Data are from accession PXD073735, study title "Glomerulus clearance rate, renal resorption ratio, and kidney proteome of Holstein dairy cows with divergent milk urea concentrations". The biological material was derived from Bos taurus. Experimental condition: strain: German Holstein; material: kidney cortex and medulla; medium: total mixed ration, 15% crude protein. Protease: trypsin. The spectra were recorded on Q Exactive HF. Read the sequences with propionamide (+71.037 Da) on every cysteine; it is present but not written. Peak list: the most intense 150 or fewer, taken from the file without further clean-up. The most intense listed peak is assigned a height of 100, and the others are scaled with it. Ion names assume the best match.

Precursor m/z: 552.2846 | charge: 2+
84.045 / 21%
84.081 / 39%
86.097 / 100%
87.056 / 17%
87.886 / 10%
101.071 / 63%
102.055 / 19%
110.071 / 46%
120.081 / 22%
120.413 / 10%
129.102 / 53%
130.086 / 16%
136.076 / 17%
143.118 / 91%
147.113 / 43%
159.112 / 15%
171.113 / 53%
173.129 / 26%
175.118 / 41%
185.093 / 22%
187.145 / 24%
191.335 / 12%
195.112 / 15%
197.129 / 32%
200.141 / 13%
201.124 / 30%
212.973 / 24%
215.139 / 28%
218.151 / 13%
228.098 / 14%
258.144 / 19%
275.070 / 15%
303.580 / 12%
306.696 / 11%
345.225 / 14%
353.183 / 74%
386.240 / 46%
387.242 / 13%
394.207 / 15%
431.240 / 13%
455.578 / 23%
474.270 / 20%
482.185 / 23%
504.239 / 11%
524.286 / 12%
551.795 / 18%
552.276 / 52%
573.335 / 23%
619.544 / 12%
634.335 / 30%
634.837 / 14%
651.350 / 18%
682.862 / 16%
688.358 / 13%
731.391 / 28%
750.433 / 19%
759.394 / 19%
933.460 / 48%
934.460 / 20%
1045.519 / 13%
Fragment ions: y1 +R = 175.118 | y3 +VA = 345.225 | y4 +E = 474.270 | y5 +V = 573.335 | y6 +D = 688.358 | y7 +A = 759.394 | y9 +SS = 933.460 | b2 +AV = 171.113 | b3 +S = 258.144 | a2 = 143.118 | immonium E-H2O = 84.045 | immonium E = 102.055 | y9 M+1 = 934.460
Rank 1: AVSSADVEVAR, probability 90%
Modified residues: none
Calculated mass: 1102.5619 Da
Error: -6.5 ppm
Bonds covered: 8 of 10
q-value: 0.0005
Protein: BAR/IMD domain-containing adapter protein 2 (BAIAP2, Q5EAD0)
Position in protein: 510-520
Neutral mass: 1102.555 Da
Residues whose order the peaks leave open: A1-V2, V9-A10